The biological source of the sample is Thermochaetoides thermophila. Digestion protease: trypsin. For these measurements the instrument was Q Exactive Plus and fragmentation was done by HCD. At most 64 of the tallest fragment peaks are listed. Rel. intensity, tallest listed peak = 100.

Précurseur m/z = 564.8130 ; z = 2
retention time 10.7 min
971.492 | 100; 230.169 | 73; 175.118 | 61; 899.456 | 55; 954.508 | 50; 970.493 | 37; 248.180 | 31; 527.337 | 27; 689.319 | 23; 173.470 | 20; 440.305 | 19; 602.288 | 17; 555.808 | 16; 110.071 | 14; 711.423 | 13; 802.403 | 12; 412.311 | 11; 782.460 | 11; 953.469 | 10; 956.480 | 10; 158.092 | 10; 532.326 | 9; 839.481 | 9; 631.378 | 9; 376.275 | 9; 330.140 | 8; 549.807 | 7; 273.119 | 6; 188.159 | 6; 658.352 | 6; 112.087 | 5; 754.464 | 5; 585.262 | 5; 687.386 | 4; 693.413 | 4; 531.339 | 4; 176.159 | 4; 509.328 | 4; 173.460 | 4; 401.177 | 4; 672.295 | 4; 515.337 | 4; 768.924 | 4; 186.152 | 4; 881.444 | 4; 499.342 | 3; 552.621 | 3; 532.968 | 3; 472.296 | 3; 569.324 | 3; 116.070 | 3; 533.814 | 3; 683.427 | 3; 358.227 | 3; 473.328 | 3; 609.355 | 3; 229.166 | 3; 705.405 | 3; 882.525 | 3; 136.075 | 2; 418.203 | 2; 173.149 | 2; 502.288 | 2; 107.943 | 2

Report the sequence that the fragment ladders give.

For precursor m/z 564.8130 and charge 2+: neutral mass 1127.611 Da.

In the y series, reading runs from the C-terminus and begins at water plus a proton (19.018):
y1 175.118: +156.100 = R
y ion 418.203: +243.085 = maybe D + Q, or E + N, or G + W; order not shown
y ion 602.288: +184.085 = maybe P + S; order not shown
y ion 689.319: +87.031 = S
y ion 802.403: +113.084 = L/I
Mass difference, last y ion to MH+: 326.22 = P with the terminal +229.16

Beginning at a proton (1.007), read the b ions from the N-terminus:
b2 440.305: +439.298 = maybe L/I + P, after taking off the terminal +229.16; order not shown
b3 527.337: +87.032 = S
b5 711.423: +184.086 = maybe P + S; order not shown
b6 782.460: +71.037 = A
b7 839.481: +57.021 = G
b8 954.508: +115.027 = D
Gap between the last b ion and the whole peptide (MH+, less water): 156.10 = R

From these steps alone: (+229.16)-PLS[184.086 Da]AGDR. L stands for leucine or isoleucine, which have the same mass.

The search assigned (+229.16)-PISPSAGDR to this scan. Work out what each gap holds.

184.086 = PS (calculated 184.085)
Its calculated mass is 1127.614 Da, and the precursor gives 1127.611.

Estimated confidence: very high
Marked peaks: y1 at 175.118, y4 at 418.203, y6 at 602.288, y7 at 689.319, y8 at 802.403, b2 at 440.305, b3 at 527.337, b5 at 711.423, b6 at 782.460, b7 at 839.481, b8 at 954.508, y1-NH3 at 158.092, y2-NH3 at 273.119, y3-NH3 at 330.140, y4-NH3 at 401.177, y6-NH3 at 585.262, y7-NH3 at 672.295, b3-H2O at 509.328, b5-H2O at 693.413, a2 at 412.311, a3 at 499.342, a5 at 683.427, a6 at 754.464, precursor-H2O 2+ at 555.808, immonium R-NH3 at 112.087, whole tag at 230.169